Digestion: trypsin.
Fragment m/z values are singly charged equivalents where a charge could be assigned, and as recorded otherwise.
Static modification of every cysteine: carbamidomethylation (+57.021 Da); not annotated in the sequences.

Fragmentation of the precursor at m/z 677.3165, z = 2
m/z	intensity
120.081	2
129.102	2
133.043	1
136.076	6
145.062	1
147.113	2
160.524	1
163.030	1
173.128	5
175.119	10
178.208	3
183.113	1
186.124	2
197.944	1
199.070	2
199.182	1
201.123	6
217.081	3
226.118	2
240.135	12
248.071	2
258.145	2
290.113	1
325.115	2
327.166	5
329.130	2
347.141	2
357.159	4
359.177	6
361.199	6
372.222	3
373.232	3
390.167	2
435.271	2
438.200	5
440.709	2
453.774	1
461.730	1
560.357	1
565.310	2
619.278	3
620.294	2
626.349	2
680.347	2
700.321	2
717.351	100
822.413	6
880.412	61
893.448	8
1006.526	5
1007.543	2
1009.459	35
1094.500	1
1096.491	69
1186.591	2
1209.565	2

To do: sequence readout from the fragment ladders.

Precursor m/z = 677.3165, charge = 2+, neutral mass = 1352.618 Da.

Stepping through the y ions from the C-terminus, beginning from water plus a proton (19.018):
y1 175.119: +156.101 = R
y2 361.199: +186.080 = W
y4 620.294: +259.095 = a gap that fits C(+57.02) + V, or M + Q (order open)
y5 717.351: +97.057 = P
y6 880.412: +163.061 = Y
y7 1009.459: +129.047 = E
y8 1096.491: +87.032 = S
y9 1209.565: +113.074 = L/I
Interval from the last y ion to the full peptide (MH+): 144.06 = a gap that fits G + S (order open)

b-ion ladder, read starting at the N-terminus, from a single proton (1.007):
b2 145.062: +144.055 = a gap that fits G + S (order open)
b3 258.145: +113.083 = L/I

Combined: [144.055]LSEYP[259.095]WR. These steps give only the mass of each gap. Leu and Ile weigh the same, so both are written L.

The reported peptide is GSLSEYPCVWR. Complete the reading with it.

The gap of 144.055 is GS, calculated 144.053.
The gap of 259.095 is C[+57.0215]V, calculated 259.099.
Its calculated mass is 1352.618 Da, and the precursor gives 1352.618.

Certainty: secure
Fragment ions: imm(C(cam)) at 133.043, imm(Y) at 136.076, b2 at 145.062, internal-SL-CO at 173.128, y1 at 175.119, internal-SL-H2O at 183.113, internal-SE-H2O at 199.070, internal-SL at 201.123, internal-SE at 217.081, b3-H2O at 240.135, b3 at 258.145, b4-H2O at 327.166, internal-PCV at 357.159, y5++ at 359.177, y2 at 361.199, internal-EYP at 390.167, y6++ at 440.709, b6-H2O at 619.278, y4 at 620.294, y5-NH3 at 700.321, y5 at 717.351, y6 at 880.412, y7 at 1009.459, y8 at 1096.491, y9 at 1209.565